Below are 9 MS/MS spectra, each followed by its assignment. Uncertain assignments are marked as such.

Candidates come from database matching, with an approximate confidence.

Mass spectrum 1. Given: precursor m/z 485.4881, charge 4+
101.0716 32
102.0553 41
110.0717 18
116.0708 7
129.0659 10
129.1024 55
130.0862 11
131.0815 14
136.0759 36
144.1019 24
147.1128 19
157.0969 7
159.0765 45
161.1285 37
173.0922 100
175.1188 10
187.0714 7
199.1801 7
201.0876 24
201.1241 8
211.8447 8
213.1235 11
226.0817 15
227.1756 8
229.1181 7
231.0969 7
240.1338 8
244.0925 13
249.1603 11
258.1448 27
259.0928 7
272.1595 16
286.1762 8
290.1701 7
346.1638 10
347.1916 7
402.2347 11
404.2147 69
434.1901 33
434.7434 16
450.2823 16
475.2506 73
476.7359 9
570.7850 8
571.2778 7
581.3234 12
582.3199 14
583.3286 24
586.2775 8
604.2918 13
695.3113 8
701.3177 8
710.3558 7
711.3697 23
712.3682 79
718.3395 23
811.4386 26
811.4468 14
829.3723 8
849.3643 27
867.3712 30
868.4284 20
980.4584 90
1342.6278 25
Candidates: {"AHHYQTELIQNEAGGE(me)K": "strong, 90%"}
Formula: C83H127N25O29
Explained intensity: 46%
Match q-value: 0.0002
Source protein: Lichenan-specific phosphotransferase enzyme IIA component (licA, P46319)
Precursor neutral mass: 1937.923 Da
Peak assignments: immonium Q (101.0716), immonium E (102.0553), immonium H (110.0717), y1-H2O (129.1024), y1-NH3 (130.0862), immonium Y (136.0759), y1 (147.1128), y2-H2O (272.1595), y2 (290.1701), b3 (346.1638), y3 (347.1916), y4 (404.2147), b7 2+ (434.1901), y5 (475.2506), y6-H2O (586.2775), y6 (604.2918), y7-NH3 (701.3177), y7 (718.3395), y8-NH3 (829.3723), b7-H2O (849.3643), b7 (867.3712), b8 (980.4584)

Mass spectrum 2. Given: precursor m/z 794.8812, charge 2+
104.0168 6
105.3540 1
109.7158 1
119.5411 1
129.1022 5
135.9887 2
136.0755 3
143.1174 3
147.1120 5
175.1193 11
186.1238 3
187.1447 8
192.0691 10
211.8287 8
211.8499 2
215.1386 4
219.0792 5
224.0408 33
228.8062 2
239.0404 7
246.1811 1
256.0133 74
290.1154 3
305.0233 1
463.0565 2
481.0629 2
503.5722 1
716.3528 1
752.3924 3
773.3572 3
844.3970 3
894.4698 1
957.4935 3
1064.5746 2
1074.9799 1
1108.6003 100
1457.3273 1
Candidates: {"M(ox)AAQDVLAGPE(me)AEEK": "very weak, 15%", "M(ox)AAQDVLAGPEAE(me)EK": "very weak, 15%", "M(ox)AAQDVLAGPEAEE(me)K": "very weak, 15%", "another sequence or form": "weak, 55%"}
Localization is not certain.
Precursor neutral mass: 1587.748 Da
Peak assignments (best match): y1-H2O (129.1022), y1 (147.1120), b2 (219.0792), b3 (290.1154), y6 (716.3528), b8-CH4SO (752.3924), y7 (773.3572), y8 (844.3970), y9 (957.4935)

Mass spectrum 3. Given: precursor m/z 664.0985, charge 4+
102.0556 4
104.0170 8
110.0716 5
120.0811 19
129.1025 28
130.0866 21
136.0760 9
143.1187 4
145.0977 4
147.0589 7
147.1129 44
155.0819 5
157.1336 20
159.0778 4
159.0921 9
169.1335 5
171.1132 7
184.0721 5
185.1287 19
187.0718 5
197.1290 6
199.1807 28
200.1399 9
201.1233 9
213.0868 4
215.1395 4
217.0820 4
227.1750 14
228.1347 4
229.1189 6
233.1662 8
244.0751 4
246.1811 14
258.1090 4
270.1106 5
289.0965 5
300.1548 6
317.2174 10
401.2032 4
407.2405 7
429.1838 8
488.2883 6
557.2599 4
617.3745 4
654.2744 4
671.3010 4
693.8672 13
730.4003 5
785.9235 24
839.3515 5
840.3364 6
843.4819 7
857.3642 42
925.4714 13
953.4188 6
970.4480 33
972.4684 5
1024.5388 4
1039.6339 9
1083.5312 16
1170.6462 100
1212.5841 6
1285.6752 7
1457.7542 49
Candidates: {"LGEEQNADILIATDP(ox)DADRLGIAVK": "moderate, 65%", "another sequence or form": "very weak, 35%"}
Precursor neutral mass: 2652.365 Da
Peak assignments: immonium E (102.0556), y1-H2O (129.1025), y1-NH3 (130.0866), a2 (143.1187), y1 (147.1129), internal-IA-CO (157.1336), internal-GE-CO (159.0778), b2 (171.1132), internal-IA (185.1287), internal-GE (187.0718), internal-IL-CO (199.1807), internal-DI-CO (201.1233), internal-TD (217.0820), internal-IL (227.1750), internal-DI (229.1189), y2 (246.1811), internal-EQ (258.1090), b3 (300.1548), y3 (317.2174), internal-IATD (401.2032), b5 (557.2599), b6-NH3 (654.2744), b6 (671.3010), y13 2+ (693.8672), y15 2+ (785.9235), b8-H2O (839.3515), b8-NH3 (840.3364), b8 (857.3642), b9-NH3 (953.4188), b9 (970.4480), b10 (1083.5312), y11 (1170.6462), y12 (1285.6752), y14 (1457.7542)

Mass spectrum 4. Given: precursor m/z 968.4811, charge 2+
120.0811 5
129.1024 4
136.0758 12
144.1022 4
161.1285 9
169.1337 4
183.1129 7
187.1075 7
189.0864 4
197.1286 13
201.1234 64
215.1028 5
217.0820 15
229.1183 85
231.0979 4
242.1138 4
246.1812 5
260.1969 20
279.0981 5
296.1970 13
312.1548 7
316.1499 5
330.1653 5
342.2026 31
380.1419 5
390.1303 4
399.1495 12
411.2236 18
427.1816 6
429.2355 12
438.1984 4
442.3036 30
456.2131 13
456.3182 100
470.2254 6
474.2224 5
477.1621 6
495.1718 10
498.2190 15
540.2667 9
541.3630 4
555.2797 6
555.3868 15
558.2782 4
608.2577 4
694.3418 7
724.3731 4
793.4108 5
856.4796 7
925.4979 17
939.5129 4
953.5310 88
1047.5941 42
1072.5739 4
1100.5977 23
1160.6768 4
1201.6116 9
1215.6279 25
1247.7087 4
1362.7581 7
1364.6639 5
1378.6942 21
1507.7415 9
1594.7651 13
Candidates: unidentified
Precursor neutral mass: 1934.948 Da

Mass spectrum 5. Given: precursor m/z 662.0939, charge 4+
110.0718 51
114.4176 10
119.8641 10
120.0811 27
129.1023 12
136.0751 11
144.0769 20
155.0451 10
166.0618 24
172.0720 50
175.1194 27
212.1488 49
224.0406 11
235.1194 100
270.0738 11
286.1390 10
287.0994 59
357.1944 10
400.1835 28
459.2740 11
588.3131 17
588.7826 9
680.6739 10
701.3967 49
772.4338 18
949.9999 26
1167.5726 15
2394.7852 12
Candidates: {"NGDLLPHFITVRN(deam)GNSHAIENVAR": "moderate, 75%", "NGDLLPHFITVRNGN(deam)SHAIENVAR": "very weak, 10%"}
Source protein: Glycine--tRNA ligase beta subunit (glyS, P54381)
Precursor neutral mass: 2644.346 Da
Peak assignments (best match): immonium H (110.0718), immonium F (120.0811), a2 (144.0769), b2-NH3 (155.0451), b2 (172.0720), y1 (175.1194), internal-PH (235.1194), b3-NH3 (270.0738), internal-GDL (286.1390), b3 (287.0994), b4 (400.1835), y5 (588.3131), y6 (701.3967), y7 (772.4338), y17 2+ (949.9999)

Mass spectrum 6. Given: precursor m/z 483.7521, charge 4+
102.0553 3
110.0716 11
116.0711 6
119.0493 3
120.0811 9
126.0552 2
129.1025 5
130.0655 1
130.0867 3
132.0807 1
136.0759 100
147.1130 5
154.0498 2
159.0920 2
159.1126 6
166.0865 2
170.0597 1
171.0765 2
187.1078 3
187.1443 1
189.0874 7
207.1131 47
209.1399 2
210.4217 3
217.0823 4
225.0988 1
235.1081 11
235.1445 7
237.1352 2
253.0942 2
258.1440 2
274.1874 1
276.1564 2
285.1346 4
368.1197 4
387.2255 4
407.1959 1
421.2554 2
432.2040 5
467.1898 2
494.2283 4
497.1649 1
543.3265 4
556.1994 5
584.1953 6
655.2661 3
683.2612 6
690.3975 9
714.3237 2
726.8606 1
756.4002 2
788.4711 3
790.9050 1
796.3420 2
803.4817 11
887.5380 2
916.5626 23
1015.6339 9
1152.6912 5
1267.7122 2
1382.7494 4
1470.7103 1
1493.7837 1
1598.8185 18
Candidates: {"AYVSEDDHVLLFR(me)PEK": "weak, 55%", "AYVSEDDHVLLFRPE(me)K": "very weak, 25%", "another sequence or form": "very weak, 20%"}
Localization is not certain.
Precursor neutral mass: 1930.979 Da
Peak assignments (best match): immonium E (102.0553), immonium H (110.0716), immonium F (120.0811), y1-H2O (129.1025), y1-NH3 (130.0867), immonium Y (136.0759), y1 (147.1130), y3 2+ (187.1078), internal-SE-CO (189.0874), a2 (207.1131), internal-HV-CO (209.1399), internal-SE (217.0823), internal-DH-CO (225.0988), b2 (235.1081), internal-HV (237.1352), internal-DH (253.0942), y2-H2O (258.1440), y2 (276.1564), internal-DDH (368.1197), internal-DDHV (467.1898), internal-EDDH (497.1649), y4 (543.3265), y5 (690.3975), y12 2+ (756.4002), y13-H2O 2+ (790.9050), y6 (803.4817), y7 (916.5626), y8 (1015.6339), y9 (1152.6912), y10 (1267.7122), y11 (1382.7494), y12-H2O (1493.7837), y13 (1598.8185)

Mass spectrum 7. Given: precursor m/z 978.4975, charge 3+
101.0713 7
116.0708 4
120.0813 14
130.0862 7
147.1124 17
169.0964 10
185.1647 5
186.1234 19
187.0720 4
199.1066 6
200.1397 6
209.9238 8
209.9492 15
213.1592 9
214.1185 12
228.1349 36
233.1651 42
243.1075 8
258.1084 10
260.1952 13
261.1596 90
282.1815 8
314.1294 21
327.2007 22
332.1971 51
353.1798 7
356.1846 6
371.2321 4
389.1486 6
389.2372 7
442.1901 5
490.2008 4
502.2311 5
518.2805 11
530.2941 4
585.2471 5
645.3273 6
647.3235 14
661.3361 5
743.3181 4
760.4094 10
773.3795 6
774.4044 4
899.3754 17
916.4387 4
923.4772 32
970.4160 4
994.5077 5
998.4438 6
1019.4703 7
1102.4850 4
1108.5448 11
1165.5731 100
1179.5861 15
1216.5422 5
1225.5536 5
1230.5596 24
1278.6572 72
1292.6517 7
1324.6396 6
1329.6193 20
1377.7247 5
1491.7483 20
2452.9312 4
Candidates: {"IFAPTDQE(me)GEQVINVIGNAYIEEEIK": "strong, 85%", "another sequence or form": "very weak, 15%"}
Formula: C131H205N31O45
Explained intensity: 82%
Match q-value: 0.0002
Source protein: DNA-directed RNA polymerase subunit beta (rpoB, P37870)
Precursor neutral mass: 2932.471 Da
Peak assignments: immonium Q (101.0713), immonium F (120.0813), y1-NH3 (130.0862), y1 (147.1124), internal-AP (169.0964), internal-VI-CO (185.1647), internal-NV-CO (186.1234), internal-GE (187.0720), internal-PT (199.1066), internal-QV-CO (200.1397), internal-VI (213.1592), internal-NV (214.1185), internal-QV (228.1349), a2 (233.1651), internal-GNA (243.1075), internal-EQ (258.1084), y2 (260.1952), b2 (261.1596), internal-VIN (327.2007), b3 (332.1971), y3-H2O (371.2321), y3 (389.2372), internal-PTDQ (442.1901), y4 (518.2805), b5 (530.2941), internal-PTDQE(me) (585.2471), b6 (645.3273), y5 (647.3235), y6 (760.4094), b7 (773.3795), b8 (916.4387), y7 (923.4772), y8 (994.5077), b10 (1102.4850), y9 (1108.5448), y10 (1165.5731), b11 (1230.5596), y11 (1278.6572), y23-H2O 2+ (1292.6517), b12 (1329.6193), y12 (1377.7247), y13 (1491.7483)

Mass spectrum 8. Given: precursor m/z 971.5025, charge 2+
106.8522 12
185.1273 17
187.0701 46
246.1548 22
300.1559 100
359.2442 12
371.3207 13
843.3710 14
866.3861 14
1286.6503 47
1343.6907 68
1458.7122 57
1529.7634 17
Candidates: {"GEILADGPSMELGELALGR(me)": "very weak, 25%", "GEILADGPSME(me)LGELALGR": "very weak, 5%", "GEILADGPSMELGE(me)LALGR": "very weak, 5%", "another sequence or form": "moderate, 65%"}
Localization is not certain.
Precursor neutral mass: 1940.990 Da
Peak assignments (best match): internal-LA (185.1273), b2 (187.0701), y2 (246.1548), b3 (300.1559), y3 (359.2442), y12 (1286.6503), y13 (1343.6907), y14 (1458.7122), y15 (1529.7634)

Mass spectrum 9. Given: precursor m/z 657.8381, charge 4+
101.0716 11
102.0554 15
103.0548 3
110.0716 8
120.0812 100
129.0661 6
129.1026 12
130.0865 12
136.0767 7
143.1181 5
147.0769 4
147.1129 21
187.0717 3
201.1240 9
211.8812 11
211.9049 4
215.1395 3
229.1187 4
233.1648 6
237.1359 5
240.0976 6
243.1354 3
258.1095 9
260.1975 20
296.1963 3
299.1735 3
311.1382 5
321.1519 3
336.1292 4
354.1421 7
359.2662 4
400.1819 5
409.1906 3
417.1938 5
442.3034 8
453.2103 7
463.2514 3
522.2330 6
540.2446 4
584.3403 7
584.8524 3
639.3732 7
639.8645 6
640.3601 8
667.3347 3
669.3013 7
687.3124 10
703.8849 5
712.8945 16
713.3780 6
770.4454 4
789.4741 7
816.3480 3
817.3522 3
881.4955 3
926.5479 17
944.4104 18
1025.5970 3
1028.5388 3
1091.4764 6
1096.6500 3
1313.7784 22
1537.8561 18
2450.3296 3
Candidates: none found
Precursor neutral mass: 2627.323 Da

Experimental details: Origin (species): Bacillus subtilis subsp. subtilis str. 168. Enzymatic digestion was performed using trypsin. Measurements were performed with Q Exactive as the instrument.